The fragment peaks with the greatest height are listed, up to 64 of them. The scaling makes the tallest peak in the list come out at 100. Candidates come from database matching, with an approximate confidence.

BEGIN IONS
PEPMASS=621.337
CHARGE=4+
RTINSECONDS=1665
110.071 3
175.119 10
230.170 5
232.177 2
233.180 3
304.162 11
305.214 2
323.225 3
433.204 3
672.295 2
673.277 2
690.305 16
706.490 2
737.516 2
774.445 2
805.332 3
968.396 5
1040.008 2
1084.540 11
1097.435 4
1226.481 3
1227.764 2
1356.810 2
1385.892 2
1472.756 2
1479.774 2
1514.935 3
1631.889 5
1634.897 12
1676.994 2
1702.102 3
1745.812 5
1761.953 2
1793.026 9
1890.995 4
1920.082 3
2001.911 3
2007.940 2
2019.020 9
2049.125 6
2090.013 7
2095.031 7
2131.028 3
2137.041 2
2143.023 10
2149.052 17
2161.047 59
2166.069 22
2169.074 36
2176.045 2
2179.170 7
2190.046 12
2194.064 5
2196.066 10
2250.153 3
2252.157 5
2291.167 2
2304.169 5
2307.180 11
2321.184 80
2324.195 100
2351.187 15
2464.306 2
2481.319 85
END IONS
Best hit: [TMTpro]-K[TMTpro]SK[TMTpro]EEYDQEEER
Conf.: fairly high, 90%
Runners-up: nothing close
Modifications: a TMTpro tag on the N-terminus, a TMTpro tag on K1 and a TMTpro tag on K3
Molecular formula: C88[13C]21H175N21[15N]6O37
Backbone bonds with an ion: 9 of 11
From protein: Cilia- and flagella-associated protein 36 (Cfap36, Q4V8E4)
Taxon: Rattus norvegicus
Interpreted peaks:
mz,ion
175.12,y1
304.16,y2
305.21,cleaved tag
433.20,y3
672.30,y5-H2O
673.28,y5-NH3
690.31,y5
737.52,b1
805.33,y6
968.40,y7
1097.44,y8
1226.48,y9
1385.89,b4
1514.94,b5
1745.81,y11
1793.03,b7
2179.17,b10
2291.17,b11-NH3

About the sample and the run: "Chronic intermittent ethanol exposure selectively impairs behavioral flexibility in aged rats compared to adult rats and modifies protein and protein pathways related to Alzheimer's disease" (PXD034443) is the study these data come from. Sampled organism(s): Rattus norvegicus. The digestion used trypsin. What were the spectra measured on? Q Exactive HF.